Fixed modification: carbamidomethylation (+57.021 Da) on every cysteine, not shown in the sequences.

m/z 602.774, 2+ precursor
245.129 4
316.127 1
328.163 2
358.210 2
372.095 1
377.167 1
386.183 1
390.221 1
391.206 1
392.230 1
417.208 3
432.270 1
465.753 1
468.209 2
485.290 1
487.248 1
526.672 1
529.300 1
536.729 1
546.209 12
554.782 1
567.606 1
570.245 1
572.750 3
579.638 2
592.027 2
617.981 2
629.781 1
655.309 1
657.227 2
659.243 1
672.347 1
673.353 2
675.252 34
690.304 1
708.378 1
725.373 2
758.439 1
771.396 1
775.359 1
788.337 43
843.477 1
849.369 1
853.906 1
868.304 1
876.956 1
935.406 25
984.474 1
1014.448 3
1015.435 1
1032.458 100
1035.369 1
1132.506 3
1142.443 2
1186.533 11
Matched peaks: 245.129 internal-PF, 358.210 internal-PFI, 372.095 internal-CN(-17.03)GG, 386.183 y4, 468.209 y8++, 546.209 y5, 675.252 y6, 788.337 y7, 935.406 y8, 1014.448 y9-H2O, 1015.435 y9-NH3, 1032.458 y9
Possible peptides:
  ATPFIECN(-17.03)GGR	70%
Measured neutral mass: 1203.533 Da

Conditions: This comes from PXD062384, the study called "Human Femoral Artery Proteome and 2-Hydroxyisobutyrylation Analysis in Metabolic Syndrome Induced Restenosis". Sample organism: Homo sapiens. The peptides come from proteins digested with trypsin. For these measurements the instrument was timsTOF Pro. Charge deconvolution was applied to those fragments whose charge was readable.